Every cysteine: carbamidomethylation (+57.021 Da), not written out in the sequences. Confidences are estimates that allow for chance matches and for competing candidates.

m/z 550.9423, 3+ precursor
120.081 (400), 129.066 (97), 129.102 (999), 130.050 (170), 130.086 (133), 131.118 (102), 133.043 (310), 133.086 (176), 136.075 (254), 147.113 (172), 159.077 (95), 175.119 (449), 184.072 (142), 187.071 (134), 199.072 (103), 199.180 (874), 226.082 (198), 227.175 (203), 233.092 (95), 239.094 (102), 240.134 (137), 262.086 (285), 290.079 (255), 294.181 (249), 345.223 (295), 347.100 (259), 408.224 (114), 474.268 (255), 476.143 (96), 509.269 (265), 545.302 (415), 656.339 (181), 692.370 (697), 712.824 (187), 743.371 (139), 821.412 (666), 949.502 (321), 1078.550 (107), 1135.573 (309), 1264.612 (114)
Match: LLCEGEKEFAEAVR
Assignment confidence: very high
Calculated monoisotopic mass: 1649.8083 Da | Share of listed intensity explained: 64% | Bonds covered: 11 of 13 | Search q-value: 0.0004
Matched peaks: 120.08 is immonium F, 133.04 is immonium C(cam), 159.08 is int EG-CO, 175.12 is y(1), 187.07 is int EG, 199.18 is a(2), 227.18 is b(2), 262.09 is int CE-CO, 290.08 is int CE, 345.22 is y(3), 347.10 is int CEG, 474.27 is y(4), 476.14 is int CEGE, 545.30 is y(5), 692.37 is y(6), 712.82 is y(12)^2, 821.41 is y(7), 949.50 is y(8), 1078.55 is y(9), 1135.57 is y(10), 1264.61 is y(11)

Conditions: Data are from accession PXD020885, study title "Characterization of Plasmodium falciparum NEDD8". Taxonomy: Saccharomyces cerevisiae. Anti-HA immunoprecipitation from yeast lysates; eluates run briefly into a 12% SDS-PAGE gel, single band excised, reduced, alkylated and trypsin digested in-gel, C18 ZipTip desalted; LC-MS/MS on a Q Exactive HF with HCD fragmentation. The sample: strain: BY4741; material: anti-HA immunoprecipitate of cell lysate; genotype: rub1 deletion expressing HA-tagged yeast Rub1; treatment: anti-HA immunoprecipitation; medium: YPD; extract: in-gel tryptic digest. Digestion of the proteins employed trypsin. Peptides were fragmented with HCD and the spectra were recorded on Q Exactive HF.